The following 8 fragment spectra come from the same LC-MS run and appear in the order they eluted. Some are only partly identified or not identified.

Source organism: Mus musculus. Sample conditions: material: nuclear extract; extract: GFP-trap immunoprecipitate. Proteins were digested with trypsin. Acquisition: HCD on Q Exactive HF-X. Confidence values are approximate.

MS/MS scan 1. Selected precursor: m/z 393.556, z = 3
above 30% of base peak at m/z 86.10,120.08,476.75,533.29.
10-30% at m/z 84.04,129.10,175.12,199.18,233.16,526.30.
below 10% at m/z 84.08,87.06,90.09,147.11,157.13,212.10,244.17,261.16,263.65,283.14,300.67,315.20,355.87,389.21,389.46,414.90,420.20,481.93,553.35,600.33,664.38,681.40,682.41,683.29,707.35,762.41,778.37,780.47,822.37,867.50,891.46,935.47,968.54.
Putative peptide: ILLRESYER 95%
Chemical formula: C52H87N15O16
Calculated monoisotopic mass: 1177.6455 Da
Matched intensity: 50%
Protein: ATP-dependent zinc metalloprotease YME1L1 (Yme1l1, O88967)
Order not fixed by the main ion series: E5-E8
Peaks accounted for: 84.04: immonium E-H2O, 86.10: immonium L/I, 175.12: y1, 199.18: a2, 420.20: y6²⁺, 476.75: y7²⁺, 533.29: y8²⁺, 683.29: y5, 822.37: y6-NH3

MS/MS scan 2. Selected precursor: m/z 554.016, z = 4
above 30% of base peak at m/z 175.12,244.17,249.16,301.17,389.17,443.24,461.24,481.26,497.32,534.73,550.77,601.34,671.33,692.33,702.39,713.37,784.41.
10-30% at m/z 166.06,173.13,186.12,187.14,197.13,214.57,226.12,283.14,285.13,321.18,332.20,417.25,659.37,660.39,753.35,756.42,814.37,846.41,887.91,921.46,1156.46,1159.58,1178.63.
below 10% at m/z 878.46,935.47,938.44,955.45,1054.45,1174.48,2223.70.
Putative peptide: FKYFESDHPGPGSYPSNRK 60%
Peaks accounted for: 301.17: y5²⁺, 601.34: y5, 814.37: y15²⁺, 887.91: y16²⁺, 1054.45: b8, 1159.58: y11
Probably co-isolated: RTGQPMIHIYLDKETGKPK (4+), giving 244.17: y2, 443.24: b4, 659.37: y6, 784.41: b7, 1178.63: y10

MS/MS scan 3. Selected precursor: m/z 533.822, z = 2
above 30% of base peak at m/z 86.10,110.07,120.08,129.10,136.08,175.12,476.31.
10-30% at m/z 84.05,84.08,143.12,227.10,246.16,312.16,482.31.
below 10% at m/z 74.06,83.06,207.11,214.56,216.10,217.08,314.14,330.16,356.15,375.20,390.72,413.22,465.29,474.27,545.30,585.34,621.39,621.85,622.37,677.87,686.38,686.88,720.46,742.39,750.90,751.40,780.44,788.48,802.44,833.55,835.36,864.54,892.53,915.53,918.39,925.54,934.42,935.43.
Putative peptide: DTLVRPPIR 70%
Peaks accounted for: 74.06: immonium T, 86.10: immonium L/I, 175.12: y1, 217.08: b2, 312.16: b3-H2O, 330.16: b3, 465.29: y4-NH3, 476.31: y8²⁺, 482.31: y4, 585.34: b5, 621.39: y5-NH3, 720.46: y6-NH3, 864.54: a8, 892.53: b8

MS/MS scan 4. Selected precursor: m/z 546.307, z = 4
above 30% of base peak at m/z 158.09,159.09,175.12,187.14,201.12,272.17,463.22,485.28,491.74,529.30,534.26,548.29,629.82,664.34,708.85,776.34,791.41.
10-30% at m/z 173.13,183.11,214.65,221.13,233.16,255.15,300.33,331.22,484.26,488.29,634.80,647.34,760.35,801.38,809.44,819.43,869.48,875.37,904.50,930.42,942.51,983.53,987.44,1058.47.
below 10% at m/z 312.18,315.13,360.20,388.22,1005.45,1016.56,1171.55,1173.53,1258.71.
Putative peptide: not identified

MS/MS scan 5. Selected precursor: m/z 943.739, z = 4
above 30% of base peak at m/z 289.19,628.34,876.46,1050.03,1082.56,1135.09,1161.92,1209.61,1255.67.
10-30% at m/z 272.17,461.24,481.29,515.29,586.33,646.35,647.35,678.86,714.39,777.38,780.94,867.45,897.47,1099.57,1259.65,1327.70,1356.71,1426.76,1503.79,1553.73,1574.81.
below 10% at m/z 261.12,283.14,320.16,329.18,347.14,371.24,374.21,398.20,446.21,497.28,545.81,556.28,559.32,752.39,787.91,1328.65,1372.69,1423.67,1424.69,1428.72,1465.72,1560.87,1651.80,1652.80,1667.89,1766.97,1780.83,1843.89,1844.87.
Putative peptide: no reliable match

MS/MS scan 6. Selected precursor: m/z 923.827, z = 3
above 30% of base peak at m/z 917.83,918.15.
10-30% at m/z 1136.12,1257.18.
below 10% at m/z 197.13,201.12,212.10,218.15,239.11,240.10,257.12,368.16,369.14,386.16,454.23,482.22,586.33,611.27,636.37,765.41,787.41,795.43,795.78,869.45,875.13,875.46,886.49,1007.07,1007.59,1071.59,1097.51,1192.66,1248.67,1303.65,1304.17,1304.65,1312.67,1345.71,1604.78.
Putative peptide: no peptide assigned

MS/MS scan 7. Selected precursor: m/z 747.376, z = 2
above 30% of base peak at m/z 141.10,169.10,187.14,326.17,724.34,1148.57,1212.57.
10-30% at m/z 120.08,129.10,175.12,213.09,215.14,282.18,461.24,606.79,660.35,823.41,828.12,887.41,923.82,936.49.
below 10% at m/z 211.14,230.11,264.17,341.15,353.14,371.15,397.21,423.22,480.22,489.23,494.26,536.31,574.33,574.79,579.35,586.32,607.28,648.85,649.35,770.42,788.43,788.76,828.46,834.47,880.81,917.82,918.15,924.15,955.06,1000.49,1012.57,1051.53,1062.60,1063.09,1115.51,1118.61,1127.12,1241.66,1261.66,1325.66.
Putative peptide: none found

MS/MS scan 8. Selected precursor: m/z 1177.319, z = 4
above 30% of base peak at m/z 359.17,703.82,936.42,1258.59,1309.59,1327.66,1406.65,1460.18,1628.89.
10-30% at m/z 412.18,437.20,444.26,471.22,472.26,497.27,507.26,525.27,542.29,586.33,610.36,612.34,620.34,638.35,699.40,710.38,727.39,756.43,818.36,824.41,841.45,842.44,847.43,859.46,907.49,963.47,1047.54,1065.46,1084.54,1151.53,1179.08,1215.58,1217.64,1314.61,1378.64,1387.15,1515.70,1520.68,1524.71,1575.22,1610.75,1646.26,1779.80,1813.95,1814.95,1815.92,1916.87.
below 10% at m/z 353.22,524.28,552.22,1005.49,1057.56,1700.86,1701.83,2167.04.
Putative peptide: unassigned